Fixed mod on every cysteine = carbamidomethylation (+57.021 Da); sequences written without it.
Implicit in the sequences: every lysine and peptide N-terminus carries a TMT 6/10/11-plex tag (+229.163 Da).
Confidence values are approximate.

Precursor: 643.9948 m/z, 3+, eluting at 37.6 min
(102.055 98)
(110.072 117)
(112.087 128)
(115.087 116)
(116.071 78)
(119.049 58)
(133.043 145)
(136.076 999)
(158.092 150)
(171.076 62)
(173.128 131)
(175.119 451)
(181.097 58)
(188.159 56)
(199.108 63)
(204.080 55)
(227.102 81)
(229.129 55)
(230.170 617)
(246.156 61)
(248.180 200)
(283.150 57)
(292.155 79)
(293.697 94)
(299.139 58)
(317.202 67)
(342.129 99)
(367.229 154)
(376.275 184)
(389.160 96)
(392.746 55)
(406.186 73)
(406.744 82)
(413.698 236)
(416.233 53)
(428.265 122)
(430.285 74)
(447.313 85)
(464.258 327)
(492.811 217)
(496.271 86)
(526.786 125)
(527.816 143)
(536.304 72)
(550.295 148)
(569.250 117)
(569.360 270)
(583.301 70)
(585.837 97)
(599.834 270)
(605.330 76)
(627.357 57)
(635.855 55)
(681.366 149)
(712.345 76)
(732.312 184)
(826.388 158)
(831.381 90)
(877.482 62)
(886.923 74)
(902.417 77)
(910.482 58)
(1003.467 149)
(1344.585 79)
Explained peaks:
  102.055 Imm-E
  112.087 Imm-R-NH3
  133.043 Imm-C(cam)
  136.076 Imm-Y
  158.092 y1-NH3+
  175.119 y1+
  199.108 internal PE-CO
  227.102 internal PE
  229.129 y2-NH3+
  230.170 tag ion
  246.156 y2+
  293.697 b3++
  317.202 b1+
  342.129 internal PED
  389.160 y3-NH3+
  406.186 y3+
  406.744 b5++
  430.285 b2+
  464.258 b6++
  550.295 b8++
  569.250 y4+
  569.360 b3-NH3+
  599.834 b9++
  681.366 b10++
  732.312 y5+
  831.381 y6+
  902.417 y7+
  910.482 b6-NH3+
  1003.467 y8+
  1344.585 y11+
Potential peptides: {"SLRPEDTAVYYCAR": "99%"}
Mods: only the fixed ones
Monoisotopic mass: 1928.9617 Da
Mass error: +0.4 ppm
Share of listed intensity explained: 61%
Bond coverage: 12 of 13
Stretches of unproven order: P4-E5

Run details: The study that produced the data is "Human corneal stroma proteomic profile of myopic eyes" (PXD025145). Sample organism: Homo sapiens. Recorded for this sample: run type: fraction series; material: corneal stroma tissue (surgical lenticule); clinical group: myopia; tmt channels: low myopia (3 pools) and high myopia (3 pools); fraction: fraction 5. Digestion of the proteins employed trypsin. Tandem mass spectra were obtained on Q Exactive by means of HCD fragmentation.